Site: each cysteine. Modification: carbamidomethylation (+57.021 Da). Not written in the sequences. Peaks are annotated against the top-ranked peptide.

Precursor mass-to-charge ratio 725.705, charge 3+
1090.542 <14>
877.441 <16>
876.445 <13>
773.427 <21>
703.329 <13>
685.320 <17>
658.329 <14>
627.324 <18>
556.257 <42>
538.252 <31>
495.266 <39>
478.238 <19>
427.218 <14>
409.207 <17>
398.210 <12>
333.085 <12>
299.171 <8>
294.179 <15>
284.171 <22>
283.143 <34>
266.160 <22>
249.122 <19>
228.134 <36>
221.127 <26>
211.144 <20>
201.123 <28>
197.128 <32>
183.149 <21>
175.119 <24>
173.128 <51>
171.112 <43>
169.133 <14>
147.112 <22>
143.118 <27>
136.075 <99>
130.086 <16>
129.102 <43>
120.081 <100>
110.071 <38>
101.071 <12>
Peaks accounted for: Imm-H (110.071); Imm-F (120.081); y1-H2O (129.102); y1-NH3 (130.086); Imm-Y (136.075); y1 (147.112); a2 (173.128); b2 (201.123); internal AVG (228.134); y2-H2O (266.160); y2 (284.171); internal AVGA (299.171); internal CGD (333.085); y7 (773.427)
Likeliest peptide: SITFLCGDAGPLAVGAVVYHK 60%

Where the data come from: Source organism: Felis catus. Experimental condition: material: brain tissue; health: healthy. Proteins were proteolysed with trypsin. Fragment spectra were generated by HCD and measured on Q Exactive HF.